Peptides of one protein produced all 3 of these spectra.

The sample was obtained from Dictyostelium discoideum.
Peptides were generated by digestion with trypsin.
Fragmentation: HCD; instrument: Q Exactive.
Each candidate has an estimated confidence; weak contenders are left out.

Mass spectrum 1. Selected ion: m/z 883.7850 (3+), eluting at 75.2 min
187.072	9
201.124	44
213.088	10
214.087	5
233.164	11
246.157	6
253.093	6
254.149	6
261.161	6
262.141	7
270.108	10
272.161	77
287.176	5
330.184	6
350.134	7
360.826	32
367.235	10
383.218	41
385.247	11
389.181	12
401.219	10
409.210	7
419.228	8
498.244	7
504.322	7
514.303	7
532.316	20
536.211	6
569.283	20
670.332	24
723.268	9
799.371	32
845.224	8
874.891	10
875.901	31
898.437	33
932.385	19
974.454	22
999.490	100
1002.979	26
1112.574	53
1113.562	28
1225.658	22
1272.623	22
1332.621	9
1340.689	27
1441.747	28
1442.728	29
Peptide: SLALFLGPDFM(ox)TDLITVETADHAR [near certain, 99%]
Marked peaks:
mz,ion
246.157,y2+
383.218,y3+
498.244,y4+
569.283,y5+
670.332,y6+
799.371,y7+
898.437,y8+
999.490,y9+
1112.574,y10+
1225.658,y11+
1340.689,y12+
1441.747,y13+
974.454,y17++
1002.979,y18++
201.124,b2+
272.161,b3+
385.247,b4+
532.316,b5+
254.149,b3-H2O+
367.235,b4-H2O+
514.303,b5-H2O+
504.322,a5+
187.072,internal-AD
213.088,internal-PD
233.164,internal-LF-CO
253.093,internal-DH
261.161,internal-LF
270.108,internal-GPD
723.268,internal-PDFM(ox)TD

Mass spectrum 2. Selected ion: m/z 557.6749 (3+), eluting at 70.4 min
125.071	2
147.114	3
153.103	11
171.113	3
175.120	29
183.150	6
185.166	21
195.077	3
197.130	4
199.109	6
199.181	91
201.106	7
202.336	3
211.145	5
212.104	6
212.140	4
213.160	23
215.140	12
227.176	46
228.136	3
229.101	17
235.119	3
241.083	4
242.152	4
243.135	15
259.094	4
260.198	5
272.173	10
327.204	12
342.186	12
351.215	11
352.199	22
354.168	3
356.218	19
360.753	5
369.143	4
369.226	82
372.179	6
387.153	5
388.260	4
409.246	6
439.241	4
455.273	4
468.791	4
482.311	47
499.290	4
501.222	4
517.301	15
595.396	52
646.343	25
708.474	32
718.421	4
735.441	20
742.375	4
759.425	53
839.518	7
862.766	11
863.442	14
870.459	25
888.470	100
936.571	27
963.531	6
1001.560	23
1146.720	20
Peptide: VLNPTPLPMILIPPR [near certain, 99%]
Marked peaks:
mz,ion
175.120,y1+
272.173,y2+
369.226,y3+
482.311,y4+
595.396,y5+
708.474,y6+
839.518,y7+
936.571,y8+
468.791,y8++
1146.720,y10+
213.160,b2+
327.204,b3+
735.441,b7+
963.531,b9+
351.215,y3-H2O+
352.199,y3-NH3+
718.421,b7-NH3+
185.166,a2+
171.113,internal-PT-CO
183.150,internal-PL-CO
199.109,internal-PT
201.106,internal-PM-CO
211.145,internal-PL
212.104,internal-NP
228.136,internal-LN
229.101,internal-PM
342.186,internal-LPM
409.246,internal-PTPL
439.241,internal-PLPM
455.273,internal-LPMI
Apparently also in the isolation window: ILELEEQLK (2+), giving y1+ 147.114, b2+ 227.176, y2+ 260.198, b3+ 356.218, y4+ 517.301, y5+ 646.343, y6+ 759.425, y7+ 888.470, y8+ 1001.560

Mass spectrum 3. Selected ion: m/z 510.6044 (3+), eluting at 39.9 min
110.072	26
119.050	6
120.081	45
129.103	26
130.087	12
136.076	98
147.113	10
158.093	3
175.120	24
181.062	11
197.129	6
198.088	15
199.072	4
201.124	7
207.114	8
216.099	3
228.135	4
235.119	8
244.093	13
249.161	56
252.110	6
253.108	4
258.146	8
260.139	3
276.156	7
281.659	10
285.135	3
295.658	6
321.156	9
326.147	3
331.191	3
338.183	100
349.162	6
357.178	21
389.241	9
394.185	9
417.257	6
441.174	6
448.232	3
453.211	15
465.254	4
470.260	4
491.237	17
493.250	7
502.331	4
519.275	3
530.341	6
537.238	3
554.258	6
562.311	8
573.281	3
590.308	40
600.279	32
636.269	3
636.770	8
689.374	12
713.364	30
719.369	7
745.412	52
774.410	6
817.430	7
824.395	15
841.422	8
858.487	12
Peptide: VPHNAAVQIFDYR [near certain, 99%]
Marked peaks:
mz,ion
175.120,y1+
338.183,y2+
453.211,y3+
600.279,y4+
713.364,y5+
841.422,y6+
197.129,b2+
448.232,b4+
260.139,b5++
590.308,b6+
295.658,b6++
689.374,b7+
817.430,b8+
158.093,y1-NH3+
321.156,y2-NH3+
824.395,y6-NH3+
573.281,b6-NH3+
562.311,a6+
228.135,internal-VQ
235.119,internal-PH
252.110,internal-HN
349.162,internal-PHN
394.185,internal-HNAA
491.237,internal-PHNAA
110.072,imm H
120.081,imm F
136.076,imm Y

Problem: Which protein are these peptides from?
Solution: Major vault protein beta (mvpB, P54659).

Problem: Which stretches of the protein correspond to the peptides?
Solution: VLNPTPLPMILIPPR (46-60), VPHNAAVQIFDYR (463-475), SLALFLGPDFMTDLITVETADHAR (514-537).

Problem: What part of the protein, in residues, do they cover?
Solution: 52 of 846 amino acid residues (6%).